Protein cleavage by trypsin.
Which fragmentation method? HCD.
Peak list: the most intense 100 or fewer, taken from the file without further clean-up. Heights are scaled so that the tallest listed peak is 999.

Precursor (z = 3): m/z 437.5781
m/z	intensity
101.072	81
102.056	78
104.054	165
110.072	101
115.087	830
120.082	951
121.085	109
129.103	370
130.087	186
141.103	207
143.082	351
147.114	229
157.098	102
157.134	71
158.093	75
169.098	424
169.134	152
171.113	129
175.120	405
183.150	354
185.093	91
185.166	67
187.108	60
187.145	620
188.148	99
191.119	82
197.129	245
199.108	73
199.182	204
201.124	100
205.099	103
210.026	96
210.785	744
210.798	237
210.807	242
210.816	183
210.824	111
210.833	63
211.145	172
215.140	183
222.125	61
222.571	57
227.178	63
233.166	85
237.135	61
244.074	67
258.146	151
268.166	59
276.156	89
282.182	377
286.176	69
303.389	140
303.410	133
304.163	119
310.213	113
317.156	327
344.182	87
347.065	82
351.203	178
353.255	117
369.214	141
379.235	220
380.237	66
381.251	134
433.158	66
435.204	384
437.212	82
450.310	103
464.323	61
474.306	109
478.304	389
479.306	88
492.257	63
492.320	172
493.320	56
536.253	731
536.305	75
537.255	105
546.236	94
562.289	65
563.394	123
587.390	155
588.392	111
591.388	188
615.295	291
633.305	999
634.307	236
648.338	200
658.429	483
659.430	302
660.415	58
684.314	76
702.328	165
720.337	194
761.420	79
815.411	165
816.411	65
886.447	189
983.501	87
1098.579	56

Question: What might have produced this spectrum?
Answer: VPLPALSPTMER [confident, 99%]

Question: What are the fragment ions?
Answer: 633.31 y5+, 536.25 y4+, 175.12 y1+, 478.30 b5+, 435.20 y3+, 282.18 int(LPA), 317.16 y5++, 615.30 y5-H2O+, 197.13 b2+, 634.31 y5+ iso1, 379.24 int(PLPA), 720.34 y6+, 886.45 y8-H2O+, 591.39 b6+, 492.32 int(PLPAL), 104.05 M immonium, 702.33 y6-H2O+, 815.41 y7-H2O+, 169.13 a2+, 369.21 int(PALS), 563.39 a6+, 304.16 y2+, 310.21 b3+, 537.26 y4+ iso1, 450.31 a5+, 479.31 b5+ iso1, 983.50 y9-H2O+, 102.06 E immonium, 158.09 y1-NH3+, 380.24 int(PLPA) iso1, 816.41 y7-H2O+ iso1, 492.26 y9-H2O++, 660.42 b7-H2O+, 493.32 int(PLPAL) iso1

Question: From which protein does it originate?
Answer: dihydrolipoyllysine-residue acetyltransferase (Dlat, Q9VM14), residues 83 to 94.

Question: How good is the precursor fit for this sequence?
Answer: m/z (calc) = 437.5761; error = +4.6 ppm.

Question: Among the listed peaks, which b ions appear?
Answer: b2, b3, b5 and b6.